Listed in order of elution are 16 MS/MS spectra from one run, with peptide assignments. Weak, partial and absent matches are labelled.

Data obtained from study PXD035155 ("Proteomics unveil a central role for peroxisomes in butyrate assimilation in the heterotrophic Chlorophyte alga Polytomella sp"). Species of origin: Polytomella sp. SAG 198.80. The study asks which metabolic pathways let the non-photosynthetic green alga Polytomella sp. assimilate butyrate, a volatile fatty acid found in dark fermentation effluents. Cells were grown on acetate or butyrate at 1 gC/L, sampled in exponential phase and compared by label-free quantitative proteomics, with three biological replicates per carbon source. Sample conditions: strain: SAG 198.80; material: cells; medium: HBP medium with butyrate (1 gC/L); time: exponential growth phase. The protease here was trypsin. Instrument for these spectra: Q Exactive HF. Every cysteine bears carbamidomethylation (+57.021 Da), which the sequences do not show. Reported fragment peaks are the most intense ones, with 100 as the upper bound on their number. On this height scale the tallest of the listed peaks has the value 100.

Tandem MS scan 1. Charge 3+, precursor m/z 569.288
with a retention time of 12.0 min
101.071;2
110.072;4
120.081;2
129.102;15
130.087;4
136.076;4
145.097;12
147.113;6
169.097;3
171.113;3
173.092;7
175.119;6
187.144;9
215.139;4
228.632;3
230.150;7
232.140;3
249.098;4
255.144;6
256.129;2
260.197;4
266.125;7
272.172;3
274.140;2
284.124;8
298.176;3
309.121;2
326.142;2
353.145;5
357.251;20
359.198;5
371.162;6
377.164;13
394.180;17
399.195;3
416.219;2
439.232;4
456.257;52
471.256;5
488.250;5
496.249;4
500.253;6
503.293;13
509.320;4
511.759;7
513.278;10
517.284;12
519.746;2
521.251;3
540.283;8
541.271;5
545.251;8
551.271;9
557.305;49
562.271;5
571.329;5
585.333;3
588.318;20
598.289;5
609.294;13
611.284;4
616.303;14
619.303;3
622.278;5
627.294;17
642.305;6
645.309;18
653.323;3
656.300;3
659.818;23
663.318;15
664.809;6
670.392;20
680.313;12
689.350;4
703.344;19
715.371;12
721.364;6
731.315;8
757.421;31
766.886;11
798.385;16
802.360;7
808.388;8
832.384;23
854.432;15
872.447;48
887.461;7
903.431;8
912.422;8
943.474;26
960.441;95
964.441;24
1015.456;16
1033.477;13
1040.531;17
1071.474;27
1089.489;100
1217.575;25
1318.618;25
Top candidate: TATITKEGAEDACPLK isolated at M+1
Match confidence: near certain, 99%
Formula: C71H121N19O27S; Bond coverage: 14 of 15; Source protein: Elongation factor Tu, chloroplastic (PPAR00522_LOCUS3207, A0A6U0UDS7); Neutral mass: 1704.842 Da (M+1 peak)
Peaks accounted for: y10 = 1089.489 | y9 = 960.441 | y10-H2O = 1071.474 | y11 = 1217.575 | y12 = 1318.618 | y12²⁺ = 659.818 | y7 = 832.384 | y3 = 357.251 | y5 = 588.318 | y6 = 703.344 | y1-H2O = 129.102 | y11²⁺ = 609.294 | a2 = 145.097 | y4 = 517.284 | y14²⁺ = 766.886 | y8 = 903.431 | y10²⁺ = 545.251 | b2 = 173.092 | y1 = 147.113 | y4-NH3 = 500.253 | y2 = 260.197 | y1-NH3 = 130.087 | b3 = 274.140 | b3-H2O = 256.129

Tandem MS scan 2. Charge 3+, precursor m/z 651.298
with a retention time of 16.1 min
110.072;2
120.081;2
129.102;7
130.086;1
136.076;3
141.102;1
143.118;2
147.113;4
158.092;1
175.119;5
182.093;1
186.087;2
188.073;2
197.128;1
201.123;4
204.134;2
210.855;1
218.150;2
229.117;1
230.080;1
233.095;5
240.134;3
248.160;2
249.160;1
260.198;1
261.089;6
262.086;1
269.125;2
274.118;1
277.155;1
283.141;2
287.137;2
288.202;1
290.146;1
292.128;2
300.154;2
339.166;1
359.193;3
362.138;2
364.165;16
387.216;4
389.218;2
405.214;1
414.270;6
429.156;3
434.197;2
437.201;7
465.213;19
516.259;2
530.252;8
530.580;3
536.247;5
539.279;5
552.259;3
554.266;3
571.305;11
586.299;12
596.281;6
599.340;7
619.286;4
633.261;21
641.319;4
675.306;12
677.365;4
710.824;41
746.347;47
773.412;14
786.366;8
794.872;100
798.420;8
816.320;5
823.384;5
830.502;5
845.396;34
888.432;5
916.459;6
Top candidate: METPAACTAEDAEEIRR isolated at M+2
Match confidence: very likely, 90%
Formula: C77H128N24O31S2; Bond coverage: 7 of 16; Source protein: Glucosidase 2 subunit beta (PPAR00522_LOCUS2848, A0A7S0UTQ5); Neutral mass: 1950.872 Da (M+2 peak)
Peaks accounted for: y14²⁺ = 794.872 | y13²⁺ = 746.347 | y12²⁺ = 710.824 | y15²⁺ = 845.396 | y11²⁺ = 675.306 | y14-NH3²⁺ = 786.366 | y14³⁺ = 530.252 | b2 = 261.089 | y1 = 175.119 | a2 = 233.095 | y6²⁺ = 387.216 | int(PAA) = 240.134 | b3 = 362.138 | int(CT) = 262.086 | y1-NH3 = 158.092

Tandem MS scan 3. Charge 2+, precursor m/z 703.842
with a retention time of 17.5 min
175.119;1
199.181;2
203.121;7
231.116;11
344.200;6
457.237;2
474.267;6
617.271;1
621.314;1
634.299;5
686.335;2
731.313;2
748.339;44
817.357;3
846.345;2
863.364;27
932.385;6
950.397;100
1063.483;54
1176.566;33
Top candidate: MVIISN[Deamidated]NCPTTR
Match confidence: near certain, 98%
Formula: C57H99N17O20S2; Bond coverage: 8 of 11; Source protein: Ribosomal protein eL8/eL30/eS12/Gadd45 domain-containing protein (PPAR00522_LOCUS7773, A0A7S0YE62); Neutral mass: 1405.669 Da
Peaks accounted for: y8 = 950.397 | y9 = 1063.483 | y6 = 748.339 | y10 = 1176.566 | y7 = 863.364 | b2 = 231.116 | a2 = 203.121 | y8-H2O = 932.385 | b3 = 344.200 | y4 = 474.267 | y5 = 634.299 | y4-NH3 = 457.237 | y7-NH3 = 846.345 | y6-NH3 = 731.313 | y1 = 175.119 | y5-NH3 = 617.271

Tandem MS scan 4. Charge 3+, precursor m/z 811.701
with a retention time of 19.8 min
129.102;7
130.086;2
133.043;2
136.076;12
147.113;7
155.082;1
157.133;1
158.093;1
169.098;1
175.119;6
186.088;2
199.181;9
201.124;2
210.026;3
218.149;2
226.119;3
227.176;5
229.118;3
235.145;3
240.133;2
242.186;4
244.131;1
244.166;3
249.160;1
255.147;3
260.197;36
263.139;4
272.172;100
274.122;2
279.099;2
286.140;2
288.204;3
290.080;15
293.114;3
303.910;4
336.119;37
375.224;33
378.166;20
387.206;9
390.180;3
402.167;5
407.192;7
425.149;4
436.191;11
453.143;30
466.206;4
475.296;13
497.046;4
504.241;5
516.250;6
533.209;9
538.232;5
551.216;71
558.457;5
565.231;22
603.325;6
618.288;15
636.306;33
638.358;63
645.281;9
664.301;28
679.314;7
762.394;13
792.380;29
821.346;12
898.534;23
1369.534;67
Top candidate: IICEYLGGAVTCDAHHM[Oxidation]TDPR isolated at M+1
Match confidence: toss-up, 60%
Neutral mass: 2432.081 Da (M+1 peak)
Peaks accounted for: y2 = 272.172 | int(CEY) = 453.143 | y6-NH3²⁺ = 378.166 | Imm-Y = 136.076 | a2 = 199.181 | b3 = 387.206 | b5 = 679.314 | b4 = 516.250 | y1 = 175.119 | b2 = 227.176 | y2-NH3 = 255.147 | Imm-C(cam) = 133.043 | int(GGA) = 186.088 | y1-NH3 = 158.093

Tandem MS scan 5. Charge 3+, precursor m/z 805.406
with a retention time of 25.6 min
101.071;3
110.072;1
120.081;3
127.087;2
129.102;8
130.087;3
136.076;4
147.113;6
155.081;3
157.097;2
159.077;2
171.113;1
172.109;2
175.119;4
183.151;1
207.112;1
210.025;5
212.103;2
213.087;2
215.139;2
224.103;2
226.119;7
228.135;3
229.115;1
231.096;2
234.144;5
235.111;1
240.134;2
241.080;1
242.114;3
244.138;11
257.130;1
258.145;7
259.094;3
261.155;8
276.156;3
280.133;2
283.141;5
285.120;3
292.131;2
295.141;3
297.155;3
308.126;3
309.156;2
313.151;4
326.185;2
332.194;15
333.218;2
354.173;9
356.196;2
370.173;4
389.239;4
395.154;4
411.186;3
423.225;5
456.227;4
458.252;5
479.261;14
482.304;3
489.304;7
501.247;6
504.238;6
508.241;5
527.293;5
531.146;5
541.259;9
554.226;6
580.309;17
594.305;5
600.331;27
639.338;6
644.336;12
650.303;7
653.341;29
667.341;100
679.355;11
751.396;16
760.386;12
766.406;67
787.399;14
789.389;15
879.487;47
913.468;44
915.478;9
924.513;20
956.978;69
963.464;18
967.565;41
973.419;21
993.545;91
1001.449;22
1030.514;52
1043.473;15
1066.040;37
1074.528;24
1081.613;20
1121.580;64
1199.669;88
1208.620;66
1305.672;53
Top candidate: GPQAFSGYYKDPVRTEEVLEK isolated at M+1
Match confidence: near certain, 99%
Formula: C109H165N27O35; Bond coverage: 10 of 20; Source protein: Long-chain-fatty-acid--CoA ligase (PPAR00522_LOCUS1212, A0A7S0UJY6); Neutral mass: 2413.196 Da (M+1 peak)
Peaks accounted for: y10 = 1199.669 | y16²⁺ = 956.978 | y17²⁺ = 1030.514 | y15²⁺ = 913.468 | y18²⁺ = 1066.040 | y10²⁺ = 600.331 | b17²⁺ = 963.464 | b10-H2O²⁺ = 541.259 | b4 = 354.173 | y1-H2O = 129.102 | y2-H2O = 258.145 | b5 = 501.247 | y1 = 147.113 | b3 = 283.141 | Imm-Y = 136.076 | y3 = 389.239 | y1-NH3 = 130.087 | b2 = 155.081 | y2 = 276.156 | int(SGY) = 308.126 | int(PQA) = 297.155 | Imm-Q = 101.071 | Imm-F = 120.081 | a2 = 127.087 | int(FSG) = 292.131

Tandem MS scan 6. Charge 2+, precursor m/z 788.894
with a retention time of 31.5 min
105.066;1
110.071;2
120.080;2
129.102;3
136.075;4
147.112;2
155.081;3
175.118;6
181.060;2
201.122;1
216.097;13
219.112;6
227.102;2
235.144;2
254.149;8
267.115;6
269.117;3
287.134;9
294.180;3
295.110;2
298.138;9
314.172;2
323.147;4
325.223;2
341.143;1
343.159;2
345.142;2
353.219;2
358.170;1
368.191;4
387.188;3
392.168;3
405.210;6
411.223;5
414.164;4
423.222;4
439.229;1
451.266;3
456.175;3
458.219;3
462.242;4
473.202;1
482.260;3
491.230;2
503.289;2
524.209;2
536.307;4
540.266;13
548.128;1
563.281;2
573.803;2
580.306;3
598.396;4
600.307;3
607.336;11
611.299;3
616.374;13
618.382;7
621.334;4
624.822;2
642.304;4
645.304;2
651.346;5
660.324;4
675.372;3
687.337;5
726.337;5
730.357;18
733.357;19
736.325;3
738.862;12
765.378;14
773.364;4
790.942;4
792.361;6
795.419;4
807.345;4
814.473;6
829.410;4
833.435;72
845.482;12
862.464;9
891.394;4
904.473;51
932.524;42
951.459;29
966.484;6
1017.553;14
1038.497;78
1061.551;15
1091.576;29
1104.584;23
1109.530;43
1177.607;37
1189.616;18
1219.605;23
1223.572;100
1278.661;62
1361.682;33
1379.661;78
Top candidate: VPGVNASWNAEYIR isolated at M+1
Match confidence: near certain, 99%
Formula: C71H106N20O21; Bond coverage: 12 of 13; Source protein: Acetyltransferase component of pyruvate dehydrogenase complex (PPAR00522_LOCUS18700, A0A7S0YMC2); Neutral mass: 1575.773 Da (M+1 peak)
Peaks accounted for: y10 = 1223.572 | y8 = 1038.497 | y12 = 1379.661 | y9 = 1109.530 | y7 = 951.459 | y13-NH3²⁺ = 730.357 | y6 = 765.378 | y13²⁺ = 738.862 | b3 = 254.149 | y1 = 175.118 | y5 = 651.346 | Imm-Y = 136.075 | int(PGVN) = 368.191 | y4 = 580.306 | y3 = 451.266 | a4 = 325.223 | y4-NH3 = 563.281 | b4 = 353.219 | int(PGVNA) = 439.229

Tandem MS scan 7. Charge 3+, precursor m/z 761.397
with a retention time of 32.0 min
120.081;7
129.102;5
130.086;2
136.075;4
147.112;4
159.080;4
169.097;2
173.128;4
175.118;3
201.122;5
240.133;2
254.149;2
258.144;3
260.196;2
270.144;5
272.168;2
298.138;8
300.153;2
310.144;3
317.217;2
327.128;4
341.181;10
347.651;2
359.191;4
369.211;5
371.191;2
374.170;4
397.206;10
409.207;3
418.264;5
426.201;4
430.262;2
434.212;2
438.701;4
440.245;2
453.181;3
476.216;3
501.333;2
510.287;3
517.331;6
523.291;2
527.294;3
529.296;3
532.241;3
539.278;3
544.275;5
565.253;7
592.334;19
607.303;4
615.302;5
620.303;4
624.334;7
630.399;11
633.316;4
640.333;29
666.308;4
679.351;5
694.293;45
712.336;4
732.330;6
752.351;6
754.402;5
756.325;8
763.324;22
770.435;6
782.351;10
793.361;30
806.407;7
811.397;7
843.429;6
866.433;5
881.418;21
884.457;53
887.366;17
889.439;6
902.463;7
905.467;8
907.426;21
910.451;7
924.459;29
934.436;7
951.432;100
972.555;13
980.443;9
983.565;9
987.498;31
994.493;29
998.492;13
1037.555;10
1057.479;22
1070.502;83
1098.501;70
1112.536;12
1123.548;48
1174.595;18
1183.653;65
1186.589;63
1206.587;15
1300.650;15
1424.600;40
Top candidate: RGGYMEVTGFPNDVKEQIIK isolated at M+1
Match confidence: near certain, 99%
Formula: C101H161N27O31S; Bond coverage: 11 of 19; Neutral mass: 2281.169 Da (M+1 peak)
Peaks accounted for: b9 = 951.432 | a10 = 1070.502 | b10 = 1098.501 | y10 = 1183.653 | b6 = 694.293 | b13 = 1424.600 | b7 = 793.361 | y16²⁺ = 924.459 | y10²⁺ = 592.334 | y8 = 972.555 | b5 = 565.253 | Imm-F = 120.081 | y1-H2O = 129.102 | int(PND) = 327.128 | y1 = 147.112 | b8-H2O²⁺ = 438.701 | Imm-Y = 136.075 | int(VTG) = 258.144 | b9²⁺ = 476.216 | int(VTG-H2O) = 240.133 | y1-NH3 = 130.086 | y4 = 501.333 | b6²⁺ = 347.651 | y2 = 260.196 | int(EQI) = 371.191 | b4 = 434.212

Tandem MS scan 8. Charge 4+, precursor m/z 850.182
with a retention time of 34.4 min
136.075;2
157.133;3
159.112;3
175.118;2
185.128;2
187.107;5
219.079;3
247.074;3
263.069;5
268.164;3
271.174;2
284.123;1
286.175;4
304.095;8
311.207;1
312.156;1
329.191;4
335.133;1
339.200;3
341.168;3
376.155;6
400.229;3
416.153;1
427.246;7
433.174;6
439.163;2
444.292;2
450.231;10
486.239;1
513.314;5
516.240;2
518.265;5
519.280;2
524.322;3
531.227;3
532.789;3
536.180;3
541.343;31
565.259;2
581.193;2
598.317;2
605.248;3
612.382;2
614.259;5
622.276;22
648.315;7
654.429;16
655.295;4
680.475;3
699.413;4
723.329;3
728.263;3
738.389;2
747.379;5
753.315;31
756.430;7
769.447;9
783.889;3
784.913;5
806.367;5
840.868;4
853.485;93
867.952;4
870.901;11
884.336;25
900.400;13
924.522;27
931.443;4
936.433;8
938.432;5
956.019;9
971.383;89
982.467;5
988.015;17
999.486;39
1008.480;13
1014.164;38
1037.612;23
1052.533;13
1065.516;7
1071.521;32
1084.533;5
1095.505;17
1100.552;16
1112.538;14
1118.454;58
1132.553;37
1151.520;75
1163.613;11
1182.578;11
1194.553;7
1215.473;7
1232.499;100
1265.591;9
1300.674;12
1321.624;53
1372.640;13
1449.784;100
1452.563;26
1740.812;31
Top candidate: ALTAPN[Deamidated]VRPGAVCLVHPTCGPTQDDDIPGVIR
Match confidence: toss-up, 45%
Could also be: ALTAPNVRPGAVCLVHPTCGPTQDDDIPGVIR isolated at M+1 (toss-up, 40%)
A deamidated peptide is hard to tell from a heavier isotope of the unmodified one.
Source protein: sulfate adenylyltransferase (PPAR00522_LOCUS21808, A0A7S0VKW8); Neutral mass: 3396.699 Da
Peaks accounted for (best match): b19-H2O²⁺ = 999.486 | y5 = 541.343 | y16 = 1740.812 | y6 = 654.429 | b26²⁺ = 1372.640 | y16²⁺ = 870.901 | y7 = 769.447 | y9-NH3 = 982.467 | b3 = 286.175 | b3-H2O = 268.164 | y5-NH3 = 524.322 | a2 = 157.133 | b4-H2O = 339.200 | y5²⁺ = 271.174 | b2 = 185.128 | y4 = 444.292 | y1 = 175.118

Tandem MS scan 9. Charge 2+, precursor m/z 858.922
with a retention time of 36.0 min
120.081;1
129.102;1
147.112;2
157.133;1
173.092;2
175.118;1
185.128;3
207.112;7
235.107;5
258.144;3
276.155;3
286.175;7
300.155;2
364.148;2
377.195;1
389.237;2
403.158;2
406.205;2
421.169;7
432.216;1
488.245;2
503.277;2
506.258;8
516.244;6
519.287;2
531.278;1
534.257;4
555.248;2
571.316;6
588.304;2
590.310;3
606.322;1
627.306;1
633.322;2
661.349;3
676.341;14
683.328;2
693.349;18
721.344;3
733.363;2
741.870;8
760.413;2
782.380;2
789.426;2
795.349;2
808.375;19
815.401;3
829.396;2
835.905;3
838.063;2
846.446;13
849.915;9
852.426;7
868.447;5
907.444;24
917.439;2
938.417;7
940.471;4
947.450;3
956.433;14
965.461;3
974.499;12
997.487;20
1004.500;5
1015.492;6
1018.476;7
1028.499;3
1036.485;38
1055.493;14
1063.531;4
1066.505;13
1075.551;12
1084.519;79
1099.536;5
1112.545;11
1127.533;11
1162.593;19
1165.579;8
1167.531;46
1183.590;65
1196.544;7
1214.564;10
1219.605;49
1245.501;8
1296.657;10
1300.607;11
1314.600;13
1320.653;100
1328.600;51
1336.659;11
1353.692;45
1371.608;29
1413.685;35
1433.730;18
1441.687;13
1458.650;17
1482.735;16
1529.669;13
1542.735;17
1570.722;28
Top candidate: no confident match
Neutral mass: 1715.829 Da

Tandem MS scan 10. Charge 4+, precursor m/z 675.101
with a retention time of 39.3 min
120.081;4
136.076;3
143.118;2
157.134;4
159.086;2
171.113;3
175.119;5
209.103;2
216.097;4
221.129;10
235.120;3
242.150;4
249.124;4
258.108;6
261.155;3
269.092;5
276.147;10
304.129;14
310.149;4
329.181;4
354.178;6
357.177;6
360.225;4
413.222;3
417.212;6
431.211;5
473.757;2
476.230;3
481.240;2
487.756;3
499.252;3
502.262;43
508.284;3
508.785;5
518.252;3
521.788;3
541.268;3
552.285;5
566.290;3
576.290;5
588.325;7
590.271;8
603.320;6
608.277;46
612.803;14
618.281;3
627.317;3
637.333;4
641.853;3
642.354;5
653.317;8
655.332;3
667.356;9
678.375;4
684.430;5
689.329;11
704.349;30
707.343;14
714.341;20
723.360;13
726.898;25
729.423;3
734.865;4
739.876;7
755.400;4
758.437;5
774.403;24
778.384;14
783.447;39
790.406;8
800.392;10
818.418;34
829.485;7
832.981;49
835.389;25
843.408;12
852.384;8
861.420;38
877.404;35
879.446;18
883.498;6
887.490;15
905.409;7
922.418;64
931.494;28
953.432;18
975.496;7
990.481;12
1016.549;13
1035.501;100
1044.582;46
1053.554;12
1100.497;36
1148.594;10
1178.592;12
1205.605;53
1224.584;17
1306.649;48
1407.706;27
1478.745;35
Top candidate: unassigned
Neutral mass: 2696.375 Da

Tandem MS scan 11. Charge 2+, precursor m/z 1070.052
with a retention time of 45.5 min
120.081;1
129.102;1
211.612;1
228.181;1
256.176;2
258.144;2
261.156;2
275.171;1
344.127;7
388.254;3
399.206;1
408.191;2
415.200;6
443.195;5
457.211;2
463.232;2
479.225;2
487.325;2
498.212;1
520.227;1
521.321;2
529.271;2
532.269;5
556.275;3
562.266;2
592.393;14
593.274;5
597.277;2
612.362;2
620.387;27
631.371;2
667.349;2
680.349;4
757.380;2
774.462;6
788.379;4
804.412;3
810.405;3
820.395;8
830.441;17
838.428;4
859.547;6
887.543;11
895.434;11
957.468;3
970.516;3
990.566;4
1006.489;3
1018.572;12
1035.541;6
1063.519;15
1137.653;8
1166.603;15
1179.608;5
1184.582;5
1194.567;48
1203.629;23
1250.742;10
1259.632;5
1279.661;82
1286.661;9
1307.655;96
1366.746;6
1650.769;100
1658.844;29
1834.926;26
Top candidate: RVYNFSAGPAMLPMDVLQK isolated at M+2
Match confidence: near certain, 99%
Formula: C96H153N25O26S2; Bond coverage: 10 of 18; Source protein: Phosphoserine aminotransferase (PPAR00522_LOCUS22059, A0A7S0VRF6); Neutral mass: 2138.089 Da (M+2 peak)
Peaks accounted for: b15 = 1650.769 | b12 = 1307.655 | a12 = 1279.661 | b11 = 1194.567 | y7 = 830.441 | b10 = 1063.519 | b8 = 895.434 | int(PMD) = 344.127 | int(PMDV) = 443.195 | b10²⁺ = 532.269 | b7 = 838.428 | b5 = 680.349 | y3 = 388.254 | int(PMDVL) = 556.275 | b2 = 256.176 | y2-NH3 = 258.144 | y9-NH3²⁺ = 529.271 | y4 = 487.325 | int(LPMD) = 457.211 | y1-H2O = 129.102 | y2 = 275.171 | a2 = 228.181 | Imm-F = 120.081

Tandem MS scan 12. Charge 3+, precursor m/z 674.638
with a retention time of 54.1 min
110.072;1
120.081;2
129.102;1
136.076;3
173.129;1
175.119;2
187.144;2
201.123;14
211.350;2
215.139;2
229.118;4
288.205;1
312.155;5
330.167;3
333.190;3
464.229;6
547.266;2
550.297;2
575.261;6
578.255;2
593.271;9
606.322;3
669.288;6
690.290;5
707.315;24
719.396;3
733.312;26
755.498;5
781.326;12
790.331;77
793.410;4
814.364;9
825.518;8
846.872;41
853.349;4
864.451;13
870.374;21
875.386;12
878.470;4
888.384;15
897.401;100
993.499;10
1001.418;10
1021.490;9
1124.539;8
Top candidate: no peptide assigned
Neutral mass: 2020.892 Da

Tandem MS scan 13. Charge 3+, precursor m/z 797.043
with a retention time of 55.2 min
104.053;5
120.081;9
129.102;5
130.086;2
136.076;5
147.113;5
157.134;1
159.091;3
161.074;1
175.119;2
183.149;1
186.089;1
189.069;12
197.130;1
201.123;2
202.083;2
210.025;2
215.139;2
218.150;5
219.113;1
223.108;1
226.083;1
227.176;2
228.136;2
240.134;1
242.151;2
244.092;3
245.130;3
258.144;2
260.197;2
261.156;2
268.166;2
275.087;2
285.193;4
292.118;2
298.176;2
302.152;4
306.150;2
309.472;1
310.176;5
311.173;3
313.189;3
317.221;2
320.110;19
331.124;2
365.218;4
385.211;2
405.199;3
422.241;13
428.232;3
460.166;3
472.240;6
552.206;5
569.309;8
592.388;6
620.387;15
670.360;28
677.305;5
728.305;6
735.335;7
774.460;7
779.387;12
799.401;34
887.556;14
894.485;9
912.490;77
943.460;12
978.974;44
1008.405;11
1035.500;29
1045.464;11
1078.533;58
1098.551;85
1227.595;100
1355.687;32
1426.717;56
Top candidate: MGMLASNEEAKEWIETFGFAK
Match confidence: near certain, 99%
Formula: C107H161N25O33S2; Bond coverage: 16 of 20; Source protein: Uncharacterized protein (PPAR00522_LOCUS8147, A0A6U0UXS4); Neutral mass: 2388.107 Da
Peaks accounted for: y10 = 1227.595 | y9 = 1098.551 | y8 = 912.490 | y12 = 1426.717 | y17²⁺ = 978.974 | y7 = 799.401 | y11 = 1355.687 | y18²⁺ = 1035.500 | y6 = 670.360 | b3 = 320.110 | y4 = 422.241 | b2 = 189.069 | y16²⁺ = 943.460 | Imm-F = 120.081 | y8-H2O = 894.485 | y5 = 569.309 | Imm-M = 104.053 | y1 = 147.113 | y1-H2O = 129.102 | y2 = 218.150 | int(GML) = 302.152 | y3 = 365.218 | int(ML) = 245.130 | Imm-W = 159.091 | int(SNEE) = 460.166 | int(NE) = 244.092 | a3 = 292.118 | int(KE) = 258.144 | int(SN) = 202.083 | y1-NH3 = 130.086 | int(SNE) = 331.124 | y2-NH3 = 201.123 | a2 = 161.074 | int(NE-H2O) = 226.083 | int(FA) = 219.113 | int(KE-H2O) = 240.134

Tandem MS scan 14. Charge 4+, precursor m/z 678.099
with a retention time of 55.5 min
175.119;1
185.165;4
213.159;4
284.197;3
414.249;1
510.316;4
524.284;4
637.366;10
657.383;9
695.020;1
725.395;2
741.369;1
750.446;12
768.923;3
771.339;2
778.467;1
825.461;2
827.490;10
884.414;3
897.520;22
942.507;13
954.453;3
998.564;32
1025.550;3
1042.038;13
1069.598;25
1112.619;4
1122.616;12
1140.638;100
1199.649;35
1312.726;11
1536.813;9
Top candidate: GAAEGAGLGN[Deamidated]NFLSHISAVDGIFHVVR
Match confidence: toss-up, 50%
Could also be: GAAEGAGLGNN[Deamidated]FLSHISAVDGIFHVVR (toss-up, 40%)
Source protein: Obg-like ATPase homolog (PPAR00522_LOCUS8936, A0A7S0UYI7); Neutral mass: 2708.367 Da
Peaks accounted for (best match): y11 = 1199.649 | y8 = 942.507 | y19²⁺ = 1042.038 | y12 = 1312.726 | y7 = 827.490 | y5 = 657.383 | y14 = 1536.813 | y10 = 1112.619 | y4 = 510.316 | y14²⁺ = 768.923 | y15²⁺ = 825.461 | y13²⁺ = 725.395 | y19³⁺ = 695.020 | y7²⁺ = 414.249 | y1 = 175.119

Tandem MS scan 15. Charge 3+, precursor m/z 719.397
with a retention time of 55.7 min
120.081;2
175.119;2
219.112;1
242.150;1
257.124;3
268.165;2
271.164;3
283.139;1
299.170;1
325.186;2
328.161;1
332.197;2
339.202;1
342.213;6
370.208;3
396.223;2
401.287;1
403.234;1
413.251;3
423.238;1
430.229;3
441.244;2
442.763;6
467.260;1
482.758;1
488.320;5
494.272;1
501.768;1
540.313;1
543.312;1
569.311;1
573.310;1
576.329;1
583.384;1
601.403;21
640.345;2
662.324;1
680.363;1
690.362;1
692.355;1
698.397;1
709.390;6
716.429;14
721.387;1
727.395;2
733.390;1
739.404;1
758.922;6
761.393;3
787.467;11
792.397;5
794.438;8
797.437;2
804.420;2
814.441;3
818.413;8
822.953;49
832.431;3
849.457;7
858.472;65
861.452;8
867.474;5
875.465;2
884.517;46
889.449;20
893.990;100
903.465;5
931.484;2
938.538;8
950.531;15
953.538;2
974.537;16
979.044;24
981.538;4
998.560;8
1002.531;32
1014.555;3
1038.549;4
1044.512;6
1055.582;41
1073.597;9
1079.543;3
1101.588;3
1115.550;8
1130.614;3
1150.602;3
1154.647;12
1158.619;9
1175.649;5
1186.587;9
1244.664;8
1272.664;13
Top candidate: unknown
Neutral mass: 2155.169 Da

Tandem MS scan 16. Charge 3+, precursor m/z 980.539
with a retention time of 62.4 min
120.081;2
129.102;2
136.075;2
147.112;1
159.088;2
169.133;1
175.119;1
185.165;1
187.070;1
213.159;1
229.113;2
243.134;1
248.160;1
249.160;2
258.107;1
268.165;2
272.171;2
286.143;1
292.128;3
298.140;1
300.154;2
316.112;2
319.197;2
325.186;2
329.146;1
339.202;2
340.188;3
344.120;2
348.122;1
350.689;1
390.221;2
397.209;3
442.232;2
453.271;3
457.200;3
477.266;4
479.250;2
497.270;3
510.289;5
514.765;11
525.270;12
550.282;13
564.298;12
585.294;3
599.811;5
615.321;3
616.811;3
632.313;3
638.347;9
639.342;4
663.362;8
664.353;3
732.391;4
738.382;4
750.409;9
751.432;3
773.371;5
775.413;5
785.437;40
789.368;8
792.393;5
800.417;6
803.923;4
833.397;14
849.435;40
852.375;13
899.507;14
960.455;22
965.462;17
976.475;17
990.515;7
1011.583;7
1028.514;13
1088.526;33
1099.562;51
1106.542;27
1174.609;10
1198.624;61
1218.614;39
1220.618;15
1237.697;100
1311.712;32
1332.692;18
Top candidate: KGIESVEGVEAVIYQVPEILPAEVLEK isolated at M+1
Match confidence: very likely, 90%
Formula: C134H220N30O43; Bond coverage: 8 of 26; Source protein: NAD(P)H dehydrogenase (quinone) (PPAR00522_LOCUS15298, A0A7S0V6V8); Neutral mass: 2938.595 Da (M+1 peak)
Peaks accounted for: y11 = 1237.697 | b12 = 1198.624 | b11 = 1099.562 | y7 = 785.437 | b13 = 1311.712 | b11²⁺ = 550.282 | b10 = 1028.514 | b10²⁺ = 514.765 | b8 = 800.417 | b12²⁺ = 599.811 | int(PAEVL) = 510.289 | int(PAEV) = 397.209 | b5-H2O = 497.270 | int(PEI) = 340.188 | int(YQ) = 292.128 | int(PEIL) = 453.271 | Imm-Y = 136.075 | int(GIE) = 300.154 | y1-H2O = 129.102 | int(QVP) = 325.186 | int(VI-CO) = 185.165 | int(PAE) = 298.140 | int(EG) = 187.070 | y1 = 147.112 | int(IE) = 243.134 | int(VI) = 213.159